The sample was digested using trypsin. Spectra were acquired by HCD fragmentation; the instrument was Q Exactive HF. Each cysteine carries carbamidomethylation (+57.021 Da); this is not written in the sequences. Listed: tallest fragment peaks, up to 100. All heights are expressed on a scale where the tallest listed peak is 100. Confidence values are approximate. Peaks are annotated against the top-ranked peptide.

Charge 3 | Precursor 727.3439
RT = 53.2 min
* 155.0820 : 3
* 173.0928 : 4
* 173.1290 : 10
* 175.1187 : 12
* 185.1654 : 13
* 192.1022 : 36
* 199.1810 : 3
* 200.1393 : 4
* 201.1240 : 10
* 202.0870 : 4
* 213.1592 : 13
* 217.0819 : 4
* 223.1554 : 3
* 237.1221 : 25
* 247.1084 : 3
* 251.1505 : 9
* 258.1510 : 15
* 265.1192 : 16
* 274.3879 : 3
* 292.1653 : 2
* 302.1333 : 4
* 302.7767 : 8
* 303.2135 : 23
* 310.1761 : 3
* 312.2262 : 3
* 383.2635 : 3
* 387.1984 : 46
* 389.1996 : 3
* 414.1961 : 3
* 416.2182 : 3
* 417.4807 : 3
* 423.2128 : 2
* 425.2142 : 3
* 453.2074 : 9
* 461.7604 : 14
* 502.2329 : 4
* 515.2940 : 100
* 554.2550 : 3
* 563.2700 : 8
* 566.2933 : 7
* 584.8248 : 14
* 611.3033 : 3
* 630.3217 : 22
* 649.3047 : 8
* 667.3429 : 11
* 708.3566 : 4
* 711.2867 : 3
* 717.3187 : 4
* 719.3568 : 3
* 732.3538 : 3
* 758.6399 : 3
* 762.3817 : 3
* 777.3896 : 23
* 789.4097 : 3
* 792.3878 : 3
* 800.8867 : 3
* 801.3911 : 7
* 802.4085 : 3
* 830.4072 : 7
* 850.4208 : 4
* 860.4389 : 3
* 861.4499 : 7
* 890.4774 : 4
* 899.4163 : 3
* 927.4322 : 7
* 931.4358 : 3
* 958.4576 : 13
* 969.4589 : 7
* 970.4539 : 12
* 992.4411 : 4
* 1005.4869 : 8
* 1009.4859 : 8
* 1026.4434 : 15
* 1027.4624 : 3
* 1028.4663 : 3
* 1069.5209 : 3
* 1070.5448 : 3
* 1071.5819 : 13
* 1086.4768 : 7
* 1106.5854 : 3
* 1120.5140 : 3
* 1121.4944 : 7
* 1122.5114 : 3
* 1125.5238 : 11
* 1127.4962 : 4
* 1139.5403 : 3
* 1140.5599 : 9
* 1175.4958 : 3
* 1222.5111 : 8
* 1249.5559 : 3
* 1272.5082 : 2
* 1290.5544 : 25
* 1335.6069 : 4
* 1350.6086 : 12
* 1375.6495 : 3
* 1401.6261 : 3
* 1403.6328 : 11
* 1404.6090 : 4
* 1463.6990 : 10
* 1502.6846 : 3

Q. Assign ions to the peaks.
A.
303.2135	y2 +RK
515.2940	y4 +PD
258.1510	y4++
630.3217	y5 +D
777.3896	y6 +F
389.1996	y6++
890.4774	y7 +L
1005.4869	y8 +D
1120.5140	y9 +D
1249.5559	y10 +E
1350.6086	y11 +T
1463.6990	y12 +L
732.3538	y12++
800.8867	y13++ +H
850.4208	y14++ +V
958.4576	y16++ +SE
265.1192	b2 +YT
717.3187	b6
830.4072	b7 +L
1290.5544	b11
1403.6328	b12 +L
247.1084	b2-H2O
237.1221	a2
802.4085	a7
217.0819	int SE
223.1554	int HL-CO
251.1505	int HL
453.2074	int SEVH

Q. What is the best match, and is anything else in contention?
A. YTSEVHLTEDDLFDPDRK
Assignment confidence: 99%
Other contenders: none close

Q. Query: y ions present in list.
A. y2, y4, y5, y6, y7, y8, y9, y10, y11, y12, y13, y14 and y16.

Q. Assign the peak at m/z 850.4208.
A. At m/z 850.4208 the ion is y14++, which denotes the last 14 residues (VHLTEDDLFDPDRK), charge 2+.

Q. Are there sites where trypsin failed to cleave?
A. Yes; the enzyme missed 1, after R17.

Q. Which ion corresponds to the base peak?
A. The peak at m/z 515.2940 is y4: the last 4 residues (PDRK), charge 1+.